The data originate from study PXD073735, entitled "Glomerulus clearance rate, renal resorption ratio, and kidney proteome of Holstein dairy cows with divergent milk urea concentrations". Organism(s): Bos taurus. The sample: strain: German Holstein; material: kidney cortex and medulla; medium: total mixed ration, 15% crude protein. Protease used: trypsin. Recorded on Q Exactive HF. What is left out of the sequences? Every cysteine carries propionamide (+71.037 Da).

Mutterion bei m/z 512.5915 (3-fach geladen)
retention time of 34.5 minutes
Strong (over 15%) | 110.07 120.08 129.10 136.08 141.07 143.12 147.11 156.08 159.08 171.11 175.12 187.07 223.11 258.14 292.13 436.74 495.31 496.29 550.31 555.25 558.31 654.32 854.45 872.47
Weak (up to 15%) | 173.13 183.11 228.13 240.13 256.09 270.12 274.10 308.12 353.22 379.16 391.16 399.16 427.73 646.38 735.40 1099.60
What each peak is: 129.10 is y1-H2O+, 136.08 is Y immonium, 143.12 is internal AV-CO, 147.11 is y1+, 159.08 is a2+, 171.11 is internal AV, 187.07 is b2+, 228.13 is internal GAV, 256.09 is b3-H2O+, 258.14 is y2-H2O+, 274.10 is b3+, 292.13 is internal YGA, 308.12 is internal SYG, 379.16 is internal SYGA, 427.73 is y7-H2O++, 436.74 is y7++, 550.31 is y10++, 646.38 is y5+, 872.47 is y7+, 1099.60 is y10+
Ranking:
#1 ADSYGAVPELKEEK	90%
Molecular formula: C67H106N16O25; Theoretical neutral mass: 1534.7515 Da; Cleavages seen: 6 of 13; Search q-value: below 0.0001; Protein's organism: Bos taurus; Neutral mass: 1534.753 Da; Residues whose order the peaks leave open: A1-D2, G5-V7, P8-E9, L10-E13